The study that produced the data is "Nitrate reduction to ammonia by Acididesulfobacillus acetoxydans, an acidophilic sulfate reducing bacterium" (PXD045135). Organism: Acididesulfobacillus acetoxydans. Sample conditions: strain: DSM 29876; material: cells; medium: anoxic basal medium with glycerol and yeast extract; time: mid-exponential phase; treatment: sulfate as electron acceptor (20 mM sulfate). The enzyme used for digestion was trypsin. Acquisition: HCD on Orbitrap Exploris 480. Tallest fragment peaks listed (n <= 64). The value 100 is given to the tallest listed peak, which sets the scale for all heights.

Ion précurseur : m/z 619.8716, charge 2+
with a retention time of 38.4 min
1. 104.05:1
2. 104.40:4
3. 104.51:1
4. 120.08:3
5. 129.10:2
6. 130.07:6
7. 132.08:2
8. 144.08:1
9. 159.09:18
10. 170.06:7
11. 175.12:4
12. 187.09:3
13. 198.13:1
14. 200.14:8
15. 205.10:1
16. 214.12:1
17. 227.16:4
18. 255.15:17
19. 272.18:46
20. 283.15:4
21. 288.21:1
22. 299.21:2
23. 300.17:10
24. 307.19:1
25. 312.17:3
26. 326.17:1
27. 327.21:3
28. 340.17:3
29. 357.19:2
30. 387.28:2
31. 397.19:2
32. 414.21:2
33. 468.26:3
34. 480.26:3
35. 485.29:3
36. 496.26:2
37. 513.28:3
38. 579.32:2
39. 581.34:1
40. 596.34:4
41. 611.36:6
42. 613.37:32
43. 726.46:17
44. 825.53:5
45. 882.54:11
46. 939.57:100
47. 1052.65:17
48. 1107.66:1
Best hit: WLGGVIPEVLR, 99%
Mods: none; Elemental formula: C59H95N15O14; Cleavages seen: 9 of 10; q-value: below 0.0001; Protein's organism: Acididesulfobacillus acetoxydans
Fragment assignments: immonium W (159.09), y1 (175.12), int(GGV) (214.12), a2 (272.18), y2 (288.21), b2 (300.17), y5++ (307.19), int(PEV) (326.17), int(LGGV) (327.21), b3 (357.19), y3 (387.28), b4 (414.21), a5 (485.29), b5 (513.28), y5-NH3 (596.34), parent-NH3++ (611.36), y5 (613.37), y6 (726.46), y7 (825.53), y8 (882.54), y9 (939.57), y10 (1052.65)